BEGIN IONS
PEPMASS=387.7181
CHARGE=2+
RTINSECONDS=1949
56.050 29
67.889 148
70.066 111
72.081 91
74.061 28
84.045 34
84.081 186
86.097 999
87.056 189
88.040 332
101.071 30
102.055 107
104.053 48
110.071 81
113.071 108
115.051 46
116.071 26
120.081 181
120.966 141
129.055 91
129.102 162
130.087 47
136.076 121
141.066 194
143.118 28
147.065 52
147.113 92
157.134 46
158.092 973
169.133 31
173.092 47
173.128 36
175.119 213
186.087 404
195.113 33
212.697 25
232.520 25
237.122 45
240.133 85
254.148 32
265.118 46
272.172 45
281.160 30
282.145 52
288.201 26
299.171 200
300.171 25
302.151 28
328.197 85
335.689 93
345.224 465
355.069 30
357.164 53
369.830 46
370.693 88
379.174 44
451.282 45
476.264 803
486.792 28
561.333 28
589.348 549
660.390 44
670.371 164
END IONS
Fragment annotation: 86.097 -> immonium L/I; 158.092 -> a2; 476.264 -> y4; 589.348 -> y5; 345.224 -> y3; 186.087 -> b2; 175.119 -> y1; 299.171 -> b3; 87.056 -> a1; 328.197 -> y3-NH3; 282.145 -> b3-NH3; 104.053 -> immonium M; 660.390 -> y6; 281.160 -> b3-H2O; 302.151 -> LMG internal; 288.201 -> y2
Top candidate: NALMGLR
Reliability: 0.99
Other candidates: none
Mods: none
Elemental formula: C32H59N11O9S
Theoretical neutral mass: 773.4218 Da
Precursor error: -0.2 ppm
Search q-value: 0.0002
Protein's organism: Saccharomyces cerevisiae
Neutral mass: 773.422 Da

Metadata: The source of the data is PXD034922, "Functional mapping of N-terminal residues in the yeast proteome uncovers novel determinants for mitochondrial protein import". The sample was taken from Saccharomyces cerevisiae. Sample details: strain: BY4741; material: cells; genotype: NAT3-protein A tagged; treatment: bait Nat3p (NatB); extract: IgG affinity purification of translating ribosomes (sel-TRAP). Enzyme used for proteolysis: trypsin. Instrument = Q Exactive; fragmentation = HCD.